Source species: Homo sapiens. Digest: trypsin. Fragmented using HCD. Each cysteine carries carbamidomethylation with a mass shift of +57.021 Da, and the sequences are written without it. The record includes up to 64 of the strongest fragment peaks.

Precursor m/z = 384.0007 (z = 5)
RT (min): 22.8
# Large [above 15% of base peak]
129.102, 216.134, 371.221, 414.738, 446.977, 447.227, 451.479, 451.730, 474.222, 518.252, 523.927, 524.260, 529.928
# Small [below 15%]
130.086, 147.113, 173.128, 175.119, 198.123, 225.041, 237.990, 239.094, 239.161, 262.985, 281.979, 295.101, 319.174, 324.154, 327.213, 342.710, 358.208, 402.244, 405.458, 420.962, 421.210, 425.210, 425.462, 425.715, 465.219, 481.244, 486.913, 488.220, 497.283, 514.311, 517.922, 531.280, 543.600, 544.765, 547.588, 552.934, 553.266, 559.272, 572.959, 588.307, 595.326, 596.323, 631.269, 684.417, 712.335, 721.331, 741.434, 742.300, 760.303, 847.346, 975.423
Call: ISKEERESESGGLRPNK
P(correct): 99%
PTMs: none
Chemical formula: C78H134N26O30
Monoisotopic mass: 1914.9759 Da
Precursor error: -4.6 ppm
Explained intensity: 39%
Bonds covered: 8 of 16
Source protein: Mediator of RNA polymerase II transcription subunit 8 (MED8, Q96G25)
Location: 154-170
Taxon: Homo sapiens
Order not shown by the fragments: I1-K3, E5-E9, G12-L13, P15-N16
Marked peaks: 129.10 (y1-18), 130.09 (y1-17), 147.11 (y1), 173.13 (a2), 327.21 (internal GLR), 342.71 (y6(2+)), 358.21 (y3), 371.22 (y7(2+)), 414.74 (y8(2+)), 474.22 (internal SKEE), 486.91 (y13(3+)), 497.28 (y4-17), 514.31 (y4), 529.93 (y14(3+)), 544.77 (b9(2+)), 684.42 (y6), 741.43 (y7)